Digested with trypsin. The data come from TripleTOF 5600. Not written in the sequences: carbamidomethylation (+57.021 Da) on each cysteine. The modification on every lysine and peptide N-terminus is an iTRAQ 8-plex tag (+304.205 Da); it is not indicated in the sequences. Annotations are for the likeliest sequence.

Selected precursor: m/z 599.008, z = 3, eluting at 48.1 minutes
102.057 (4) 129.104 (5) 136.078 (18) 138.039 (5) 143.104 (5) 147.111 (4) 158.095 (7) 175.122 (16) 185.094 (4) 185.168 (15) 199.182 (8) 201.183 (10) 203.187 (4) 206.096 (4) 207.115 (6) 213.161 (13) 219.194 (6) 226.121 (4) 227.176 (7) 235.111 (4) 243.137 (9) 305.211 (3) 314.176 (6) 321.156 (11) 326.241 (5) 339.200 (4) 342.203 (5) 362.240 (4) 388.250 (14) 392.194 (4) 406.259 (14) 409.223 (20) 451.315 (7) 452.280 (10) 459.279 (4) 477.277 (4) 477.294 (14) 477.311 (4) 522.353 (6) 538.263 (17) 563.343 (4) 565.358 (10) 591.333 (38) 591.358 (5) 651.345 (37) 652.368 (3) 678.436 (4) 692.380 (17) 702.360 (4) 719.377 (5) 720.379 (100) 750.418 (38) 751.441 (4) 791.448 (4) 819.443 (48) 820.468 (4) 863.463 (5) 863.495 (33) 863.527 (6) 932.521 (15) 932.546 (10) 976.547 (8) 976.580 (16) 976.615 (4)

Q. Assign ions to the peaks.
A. 136.078 imm. Y | 158.095 y1-NH3 | 175.122 y1 | 213.161 int VI | 227.176 int II | 305.211 intact tag | 321.156 y2-NH3 | 326.241 int VII | 342.203 int EVI | 392.194 y3-NH3 | 406.259 b1 | 409.223 y3 | 459.279 b2-H2O | 477.294 b2 | 538.263 y4 | 563.343 a3 | 591.333 b3 | 651.345 y5 | 702.360 b4-H2O | 720.379 b4 | 750.418 y6 | 819.443 b5 | 863.495 y7 | 932.546 b6 | 976.580 y8

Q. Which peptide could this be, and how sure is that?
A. {"TANEVIIVIEAYR": 0.99}

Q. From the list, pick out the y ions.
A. y1, y3, y4, y5, y6, y7 and y8.

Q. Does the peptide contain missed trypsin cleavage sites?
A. Missed sites: 0.